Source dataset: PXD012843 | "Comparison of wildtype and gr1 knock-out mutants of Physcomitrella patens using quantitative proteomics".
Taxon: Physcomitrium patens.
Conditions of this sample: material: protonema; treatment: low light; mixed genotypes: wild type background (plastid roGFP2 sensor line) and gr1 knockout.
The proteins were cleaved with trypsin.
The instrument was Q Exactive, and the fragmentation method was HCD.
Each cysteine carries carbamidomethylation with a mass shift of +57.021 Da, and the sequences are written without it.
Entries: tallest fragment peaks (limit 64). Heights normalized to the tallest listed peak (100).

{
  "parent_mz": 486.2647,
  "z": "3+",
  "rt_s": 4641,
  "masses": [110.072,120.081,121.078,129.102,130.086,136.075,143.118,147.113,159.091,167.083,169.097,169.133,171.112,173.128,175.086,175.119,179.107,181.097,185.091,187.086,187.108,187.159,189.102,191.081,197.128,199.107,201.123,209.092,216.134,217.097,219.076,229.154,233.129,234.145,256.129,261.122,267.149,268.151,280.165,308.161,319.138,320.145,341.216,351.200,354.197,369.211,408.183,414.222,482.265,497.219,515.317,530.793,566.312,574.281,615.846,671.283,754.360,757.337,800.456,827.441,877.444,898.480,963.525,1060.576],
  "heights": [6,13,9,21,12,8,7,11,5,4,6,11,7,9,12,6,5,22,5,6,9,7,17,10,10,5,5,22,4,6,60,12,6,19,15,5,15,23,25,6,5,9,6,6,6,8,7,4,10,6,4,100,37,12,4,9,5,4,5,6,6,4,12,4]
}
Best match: EPVAPYERPALSK, near certain
Modified residues: none
Elemental formula: C66H105N17O20
Calculated mass: 1455.7722 Da
Precursor mass error: +0.1 ppm
Explained intensity: 40%
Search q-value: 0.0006
Protein match: monodehydroascorbate reductase (NADH) (Mdhar3, Q2I826)
Residues whose order the peaks leave open: E1-P2, E7-R8, P9-L11
Peak labels: 147.113 = y_1 | 234.145 = y_2 | 515.317 = y_5 | 800.456 = y_7 | 963.525 = y_8 | 482.265 = y_8++ | 1060.576 = y_9 | 530.793 = y_9++ | 566.312 = y_10++ | 615.846 = y_11++ | 129.102 = y_1-H2O | 130.086 = y_1-NH3 | 216.134 = y_2-H2O | 201.123 = y_4-NH3++ | 209.092 = b_2-H2O | 308.161 = b_3-H2O | 199.107 = a_2 | 369.211 = PALS internal | 136.075 = immonium Y